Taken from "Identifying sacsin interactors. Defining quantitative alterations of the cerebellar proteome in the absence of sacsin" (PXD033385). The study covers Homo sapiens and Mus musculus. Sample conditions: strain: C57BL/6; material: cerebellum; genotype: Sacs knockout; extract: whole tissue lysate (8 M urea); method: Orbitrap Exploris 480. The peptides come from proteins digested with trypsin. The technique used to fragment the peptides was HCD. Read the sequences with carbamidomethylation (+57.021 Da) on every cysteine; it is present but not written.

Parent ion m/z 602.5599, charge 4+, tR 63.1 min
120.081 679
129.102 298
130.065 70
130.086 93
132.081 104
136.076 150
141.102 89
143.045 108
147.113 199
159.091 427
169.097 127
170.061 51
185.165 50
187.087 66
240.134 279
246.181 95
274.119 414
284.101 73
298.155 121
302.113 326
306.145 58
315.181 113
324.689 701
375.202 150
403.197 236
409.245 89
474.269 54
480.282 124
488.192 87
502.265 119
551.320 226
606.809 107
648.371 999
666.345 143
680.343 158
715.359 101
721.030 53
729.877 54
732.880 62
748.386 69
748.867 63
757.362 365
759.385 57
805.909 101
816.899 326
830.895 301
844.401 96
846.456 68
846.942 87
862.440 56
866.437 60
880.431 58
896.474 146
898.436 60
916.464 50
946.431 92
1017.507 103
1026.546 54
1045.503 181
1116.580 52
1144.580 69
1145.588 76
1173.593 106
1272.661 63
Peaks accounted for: 147.113 [y1 +K] | 246.181 [y2 +V] | 409.245 [y3 +Y] | 480.282 [y4 +A] | 551.320 [y5 +A] | 648.371 [y6 +P] | 324.689 [y6 2+] | 732.880 [y13 2+] | 846.942 [y15 2+ +EV] | 896.474 [y16 2+ +V] | 302.113 [b2 +DW] | 488.192 [b3 +W] | 715.359 [b5 +KV] | 844.401 [b6 +E] | 757.362 [b12 2+] | 830.895 [b13 2+ +F] | 880.431 [b14 2+ +V] | 129.102 [y1-H2O] | 130.086 [y1-NH3] | 284.101 [b2-H2O] | 274.119 [a2] | 141.102 [PA-CO internal] | 169.097 [PA internal] | 240.134 [PAA internal] | 306.145 [AAY internal] | 315.181 [WK internal] | 403.197 [PAAY internal] | 502.265 [PAAYV internal] | 120.081 [immonium F] | 136.076 [immonium Y] | 159.091 [immonium W]
Likeliest peptide: DWWKVEVNDRQGFVPAAYVK
Reliability: 99%
Bonds covered: 14 of 19 | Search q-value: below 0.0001 | Precursor neutral mass: 2406.210 Da | Residues the ladder does not order: D1-W2, N8-G12